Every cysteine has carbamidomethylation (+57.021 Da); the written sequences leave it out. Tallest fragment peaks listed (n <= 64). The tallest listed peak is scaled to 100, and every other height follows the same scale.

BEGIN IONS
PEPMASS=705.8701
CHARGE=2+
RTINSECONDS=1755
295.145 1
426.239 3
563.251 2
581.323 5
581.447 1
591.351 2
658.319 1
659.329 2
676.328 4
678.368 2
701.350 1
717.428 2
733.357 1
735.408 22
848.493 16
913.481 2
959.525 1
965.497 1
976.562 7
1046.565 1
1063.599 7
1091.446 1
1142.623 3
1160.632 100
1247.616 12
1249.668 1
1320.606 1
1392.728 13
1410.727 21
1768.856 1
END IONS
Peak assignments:
| m/z | ion |
|---|---|
| 591.351 | y5 |
| 735.408 | y7 |
| 848.493 | y8 |
| 976.562 | y9 |
| 1063.599 | y10 |
| 1160.632 | y11 |
| 563.251 | b5 |
| 676.328 | b6 |
| 733.357 | b7 |
| 959.525 | y9-NH3 |
| 1046.565 | y10-NH3 |
| 1142.623 | y11-H2O |
| 658.319 | b6-H2O |
| 1247.616 | b12-NH3 |
| 1410.727 | prec |
| 426.239 | int(PSQI) |
Proposed sequence: YSPSQIGSMVLTK
Conf.: very strong
Chemical formula: C62H103N15O20S
Calculated monoisotopic mass: 1409.7225 Da
Precursor mass error: +2.3 ppm
Intensity explained: 85%
Cleavages seen: 7 of 12
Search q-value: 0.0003
Neutral mass: 1409.726 Da
Order not fixed by the main ion series: Y1-S2, M9-K13

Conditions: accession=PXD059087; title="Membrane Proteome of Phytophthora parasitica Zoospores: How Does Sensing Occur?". The sample derives from Phytophthora nicotianae. Experimental condition: material: zoospore cell body membrane fraction; time: zoospore stage; medium: V8 liquid medium, then 2% water agar for 7 days, zoospores released in water; extract: membrane-enriched (Mem-PER), SDS-PAGE gel band in-gel tryptic digest. Proteolytic enzyme: trypsin. Tandem mass spectra were obtained on timsTOF Pro.